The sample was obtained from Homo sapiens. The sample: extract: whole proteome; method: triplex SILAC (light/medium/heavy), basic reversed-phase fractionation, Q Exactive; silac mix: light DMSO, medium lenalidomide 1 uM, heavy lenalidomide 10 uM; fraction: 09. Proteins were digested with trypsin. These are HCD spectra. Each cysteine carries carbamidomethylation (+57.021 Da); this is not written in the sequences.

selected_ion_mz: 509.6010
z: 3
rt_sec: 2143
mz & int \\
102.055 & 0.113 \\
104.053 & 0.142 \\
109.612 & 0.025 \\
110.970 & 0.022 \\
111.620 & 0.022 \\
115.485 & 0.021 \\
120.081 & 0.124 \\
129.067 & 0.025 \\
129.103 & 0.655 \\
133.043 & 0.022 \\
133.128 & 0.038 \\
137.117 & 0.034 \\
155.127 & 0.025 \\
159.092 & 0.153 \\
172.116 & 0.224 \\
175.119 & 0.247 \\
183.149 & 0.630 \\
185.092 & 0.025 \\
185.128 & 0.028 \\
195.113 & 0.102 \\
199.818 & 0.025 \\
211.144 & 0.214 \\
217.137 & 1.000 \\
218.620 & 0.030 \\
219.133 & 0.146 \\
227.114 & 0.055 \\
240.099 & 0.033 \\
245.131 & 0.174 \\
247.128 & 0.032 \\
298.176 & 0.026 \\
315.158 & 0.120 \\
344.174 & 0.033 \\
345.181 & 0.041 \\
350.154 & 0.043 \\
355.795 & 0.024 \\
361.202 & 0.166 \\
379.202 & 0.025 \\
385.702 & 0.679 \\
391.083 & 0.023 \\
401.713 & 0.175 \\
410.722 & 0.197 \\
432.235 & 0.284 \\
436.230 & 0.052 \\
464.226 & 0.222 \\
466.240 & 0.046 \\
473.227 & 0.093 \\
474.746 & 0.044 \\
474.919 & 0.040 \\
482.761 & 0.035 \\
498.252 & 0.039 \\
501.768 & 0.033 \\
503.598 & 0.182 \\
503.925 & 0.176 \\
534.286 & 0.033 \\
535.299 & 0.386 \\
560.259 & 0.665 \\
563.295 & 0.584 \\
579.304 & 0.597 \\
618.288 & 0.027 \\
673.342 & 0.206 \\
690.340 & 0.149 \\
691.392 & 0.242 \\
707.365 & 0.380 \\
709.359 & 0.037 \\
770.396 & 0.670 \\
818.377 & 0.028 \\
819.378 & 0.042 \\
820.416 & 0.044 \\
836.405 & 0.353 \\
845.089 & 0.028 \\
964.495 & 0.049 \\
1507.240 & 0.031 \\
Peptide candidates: {"SRGYVKEQFAWR": "almost certain, 99%"}
Theoretical neutral mass: 1525.7790 Da
Matched intensity: 43%
Cleavages seen: 8 of 11
Source protein: Small ribosomal subunit protein eS10 (RPS10, P46783)
Protein positions: 54-65
Fragment matches:
y4 579.304
b5 563.295
a5 535.299
y5 707.365
y6 836.405
y3 432.235
y1 175.119
b6 691.392
b4 464.226
b7^2 410.722
precursor-18^3 503.598
precursor-17^3 503.925
b7-18^2 401.713
y2 361.202
immonium W 159.092
y5-17 690.340
immonium F 120.081
immonium E 102.055
b2-17 227.114
a4 436.230
y7 964.495
b8-17^2 466.240
b8^2 474.746
y6-17 819.378
y7^2 482.761
y2-17 344.174